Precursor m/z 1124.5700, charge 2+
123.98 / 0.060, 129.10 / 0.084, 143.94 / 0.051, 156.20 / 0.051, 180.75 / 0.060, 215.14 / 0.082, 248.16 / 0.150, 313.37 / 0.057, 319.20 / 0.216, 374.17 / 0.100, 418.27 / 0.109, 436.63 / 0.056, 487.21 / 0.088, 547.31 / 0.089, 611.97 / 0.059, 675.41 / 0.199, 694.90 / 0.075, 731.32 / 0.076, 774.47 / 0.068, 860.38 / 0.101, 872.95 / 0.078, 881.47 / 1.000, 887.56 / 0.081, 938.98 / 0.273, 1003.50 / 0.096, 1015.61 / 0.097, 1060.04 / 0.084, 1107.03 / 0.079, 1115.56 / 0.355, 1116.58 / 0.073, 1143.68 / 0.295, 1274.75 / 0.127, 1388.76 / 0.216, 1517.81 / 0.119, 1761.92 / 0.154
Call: ELEDPFENMGAQLVKEVATK
Match confidence: high, 99%
Mods: none
Explained intensity: 85%
Bond coverage: 15 of 19
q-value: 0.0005
Source protein: Chaperonin GroEL (groEL, A0A8S0XW11)
Termini: one end was not made by the enzyme
Peak identities: 129.10 y1-H2O | 215.14 a2 | 248.16 y2 | 319.20 y3 | 374.17 internal PFE | 418.27 y4 | 487.21 b4 | 547.31 y5 | 675.41 y6 | 731.32 b6 | 774.47 y7 | 860.38 b7 | 872.95 y16-NH3 2+ | 881.47 y16 2+ | 887.56 y8 | 938.98 y17 2+ | 1003.50 y18 2+ | 1015.61 y9 | 1060.04 y19 2+ | 1115.56 p-H2O 2+ | 1143.68 y11 | 1388.76 y13 | 1517.81 y14 | 1761.92 y16

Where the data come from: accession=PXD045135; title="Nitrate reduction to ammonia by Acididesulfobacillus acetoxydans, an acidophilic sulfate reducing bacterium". The sample under study is from Acididesulfobacillus acetoxydans. The sample: strain: DSM 29876; material: cells; medium: anoxic basal medium with glycerol and yeast extract; time: mid-exponential phase; treatment: sulfate as electron acceptor (20 mM sulfate). Protein digestion was performed with trypsin. Instrument: Orbitrap Exploris 480; fragmentation: HCD.